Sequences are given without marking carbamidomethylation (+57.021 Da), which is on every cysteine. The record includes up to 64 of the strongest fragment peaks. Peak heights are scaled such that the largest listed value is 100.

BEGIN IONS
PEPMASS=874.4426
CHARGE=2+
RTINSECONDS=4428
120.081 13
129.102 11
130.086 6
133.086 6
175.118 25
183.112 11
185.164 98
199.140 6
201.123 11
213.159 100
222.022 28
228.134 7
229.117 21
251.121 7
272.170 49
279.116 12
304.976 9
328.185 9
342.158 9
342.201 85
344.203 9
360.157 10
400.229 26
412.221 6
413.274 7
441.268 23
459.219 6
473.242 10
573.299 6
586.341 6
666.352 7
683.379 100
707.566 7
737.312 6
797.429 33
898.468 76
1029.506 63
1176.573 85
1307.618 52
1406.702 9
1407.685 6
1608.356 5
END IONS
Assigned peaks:
| m/z | ion |
|---|---|
| 175.118 | y1 +R |
| 272.170 | y2 +P |
| 400.229 | y3 +Q |
| 683.379 | y6 +PSV |
| 797.429 | y7 +N |
| 898.468 | y8 +T |
| 1029.506 | y9 +M |
| 1176.573 | y10 +F |
| 1307.618 | y11 +M |
| 1406.702 | y12 +V |
| 213.159 | b2 +LV |
| 342.201 | b3 +E |
| 441.268 | b4 +V |
| 666.352 | y6-NH3 |
| 185.164 | a2 |
| 413.274 | a4 |
| 201.123 | internal-VE-CO |
| 228.134 | internal-VQ |
| 229.117 | internal-VE |
| 251.121 | internal-MF-CO |
| 279.116 | internal-MF |
| 328.185 | internal-VEV |
| 360.157 | internal-EVM |
| 120.081 | immonium F |
Suggested sequence: LVEVMFMTNPSVQPR
Confidence: 0.99
Alternatives: -
Modified residues: none; Molecular formula: C77H126N20O22S2; Calculated mass: 1746.8797 Da; Mass error: -5.2 ppm; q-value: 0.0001; Neutral mass: 1746.871 Da

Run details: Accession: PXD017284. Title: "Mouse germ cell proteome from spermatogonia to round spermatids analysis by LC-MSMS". The sample originates from Mus musculus. Sample details: material: male germ cells; fraction: fraction 5. Enzyme used for proteolysis: trypsin. The spectra come from Q Exactive HF, and fragmentation was by HCD.